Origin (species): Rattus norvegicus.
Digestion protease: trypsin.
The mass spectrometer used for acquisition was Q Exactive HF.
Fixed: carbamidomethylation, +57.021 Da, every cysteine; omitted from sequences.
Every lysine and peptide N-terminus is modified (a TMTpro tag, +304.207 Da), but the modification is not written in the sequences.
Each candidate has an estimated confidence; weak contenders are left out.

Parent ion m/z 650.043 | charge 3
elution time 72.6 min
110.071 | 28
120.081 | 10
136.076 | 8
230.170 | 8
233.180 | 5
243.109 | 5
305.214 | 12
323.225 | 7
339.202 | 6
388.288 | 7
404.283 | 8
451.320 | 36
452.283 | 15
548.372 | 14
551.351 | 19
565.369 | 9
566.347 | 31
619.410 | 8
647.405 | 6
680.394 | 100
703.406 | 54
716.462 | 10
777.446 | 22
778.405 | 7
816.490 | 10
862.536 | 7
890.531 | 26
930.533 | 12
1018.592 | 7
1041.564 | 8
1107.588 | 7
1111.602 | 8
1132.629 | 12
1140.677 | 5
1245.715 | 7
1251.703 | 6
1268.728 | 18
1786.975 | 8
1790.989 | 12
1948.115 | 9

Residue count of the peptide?
Peptide length = 11 residues.

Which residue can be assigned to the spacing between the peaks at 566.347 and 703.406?
The gap equals 137.059 and corresponds to histidine (H), which has a residue mass of 137.059.

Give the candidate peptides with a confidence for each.
FIDPLQNLHDK (confident)

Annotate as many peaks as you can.
110.071 = imm H | 120.081 = imm F | 243.109 = int. QN | 305.214 = tag ion | 339.202 = int. PLQ | 451.320 = y1 | 452.283 = b1 | 565.369 = b2 | 566.347 = y2 | 680.394 = b3 | 703.406 = y3 | 777.446 = b4 | 816.490 = y4 | 862.536 = a5 | 890.531 = b5 | 930.533 = y5 | 1018.592 = b6 | 1041.564 = y6-NH3 | 1132.629 = b7 | 1245.715 = b8 | 1251.703 = y8-NH3 | 1268.728 = y8 | 1948.115 = prec

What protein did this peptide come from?
Endophilin-A1 (Sh3gl2, O35179), residues 139 to 149.

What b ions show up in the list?
b1, b2, b3, b4, b5, b6, b7 and b8.

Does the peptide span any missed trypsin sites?
There are none.